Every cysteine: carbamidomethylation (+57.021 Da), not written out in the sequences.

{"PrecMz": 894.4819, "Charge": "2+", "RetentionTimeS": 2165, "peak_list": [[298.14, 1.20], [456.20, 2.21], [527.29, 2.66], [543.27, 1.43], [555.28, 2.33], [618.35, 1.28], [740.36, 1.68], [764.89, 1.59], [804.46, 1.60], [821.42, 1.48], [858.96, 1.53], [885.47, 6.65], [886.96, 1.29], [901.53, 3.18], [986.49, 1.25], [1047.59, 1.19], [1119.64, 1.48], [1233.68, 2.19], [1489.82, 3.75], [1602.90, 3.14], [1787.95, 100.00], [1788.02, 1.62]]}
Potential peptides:
#1 APETGVNAFVGKDELLK, probability 0.99
PTMs: none
Elemental formula: C80H130N20O26
Calculated monoisotopic mass: 1786.9465 Da
Matched intensity: 89%
Bonds covered: 10 of 16
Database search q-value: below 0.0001
Organism: Caulobacter vibrioides
Precursor neutral mass: 1786.949 Da
Residues the ladder does not order: P2-E3, T4-G5, G11-L15
Fragment ions: 901.53 y8, 1119.64 y10 +AF, 1233.68 y11 +N, 858.96 y16(2+), 298.14 b3 +APE, 456.20 b5 +TG, 555.28 b6 +V, 740.36 b8 +NA, 986.49 b10 +FV, 764.89 b15(2+), 821.42 b16(2+) +L, 527.29 a6, 885.47 parent-18(2+), 1787.95 parent

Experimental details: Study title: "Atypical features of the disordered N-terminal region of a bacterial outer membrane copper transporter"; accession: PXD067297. The sample was taken from Caulobacter vibrioides NA1000. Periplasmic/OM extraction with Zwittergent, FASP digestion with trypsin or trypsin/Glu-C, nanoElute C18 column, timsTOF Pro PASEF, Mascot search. Conditions of this sample: strain: NA1000; medium: PYE. Peptides were produced with trypsin as the protease. Run on timsTOF Pro.